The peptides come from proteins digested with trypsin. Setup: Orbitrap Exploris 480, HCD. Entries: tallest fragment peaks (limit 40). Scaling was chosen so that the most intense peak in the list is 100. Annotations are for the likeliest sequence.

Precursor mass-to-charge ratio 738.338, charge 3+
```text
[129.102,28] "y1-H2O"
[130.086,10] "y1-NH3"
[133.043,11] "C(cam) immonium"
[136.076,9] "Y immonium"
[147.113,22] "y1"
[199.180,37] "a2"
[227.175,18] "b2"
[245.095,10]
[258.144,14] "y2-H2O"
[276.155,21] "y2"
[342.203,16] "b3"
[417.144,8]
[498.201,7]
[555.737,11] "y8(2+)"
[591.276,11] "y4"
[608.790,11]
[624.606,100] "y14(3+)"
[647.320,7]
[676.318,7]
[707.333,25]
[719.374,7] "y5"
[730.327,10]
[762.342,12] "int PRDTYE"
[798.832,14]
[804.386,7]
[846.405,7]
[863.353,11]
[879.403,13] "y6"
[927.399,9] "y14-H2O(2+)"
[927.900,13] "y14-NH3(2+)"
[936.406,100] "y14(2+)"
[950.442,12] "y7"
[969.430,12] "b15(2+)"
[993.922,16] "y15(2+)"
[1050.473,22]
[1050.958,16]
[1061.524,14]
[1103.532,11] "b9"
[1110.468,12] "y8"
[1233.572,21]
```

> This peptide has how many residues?
The peptide has 17 residues.

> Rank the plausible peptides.
1) ILDPRDTYEC[+57.0215]AC[+57.0215]KWEEK (99%)